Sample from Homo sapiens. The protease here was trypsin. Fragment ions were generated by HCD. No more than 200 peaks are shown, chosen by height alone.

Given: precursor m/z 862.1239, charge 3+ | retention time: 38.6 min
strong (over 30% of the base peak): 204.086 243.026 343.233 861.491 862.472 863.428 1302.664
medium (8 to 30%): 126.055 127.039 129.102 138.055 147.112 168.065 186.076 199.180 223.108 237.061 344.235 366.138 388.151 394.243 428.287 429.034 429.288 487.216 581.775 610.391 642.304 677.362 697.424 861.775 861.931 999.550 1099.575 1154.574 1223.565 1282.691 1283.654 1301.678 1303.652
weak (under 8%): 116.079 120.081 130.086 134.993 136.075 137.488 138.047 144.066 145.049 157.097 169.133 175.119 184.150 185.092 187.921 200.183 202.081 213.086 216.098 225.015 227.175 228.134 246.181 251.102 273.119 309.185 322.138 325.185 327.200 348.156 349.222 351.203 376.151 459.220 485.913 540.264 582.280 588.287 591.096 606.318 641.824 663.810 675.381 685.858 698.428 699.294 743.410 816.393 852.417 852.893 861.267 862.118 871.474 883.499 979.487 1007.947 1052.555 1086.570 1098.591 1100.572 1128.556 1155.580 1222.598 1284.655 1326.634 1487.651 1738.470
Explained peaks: 343.23 [y3], 610.39 [y6], 129.10 [y1-H2O], 697.42 [y7], 1301.68 [b13], 999.55 [b10], 344.24 [y3 isotope], 147.11 [y1], 394.24 [b4], 883.50 [y8], 675.38 [b7], 1098.59 [y10], 130.09 [y1-NH3], 606.32 [internal-PPSPVQ], 246.18 [y2], 698.43 [y7 isotope], 325.19 [internal-PVQ]
Potential peptides:
- KPPAPPSPVQSQSPSTNWSPAVPVK at M+1 (prob. 0.90)
Modified residues: none | Calculated monoisotopic mass: 2582.3493 Da | Explained intensity: 16% | Bond coverage: 11 of 24 | Protein match: Serine/arginine repetitive matrix protein 1 (SRRM1, Q8IYB3) | Protein's organism: Homo sapiens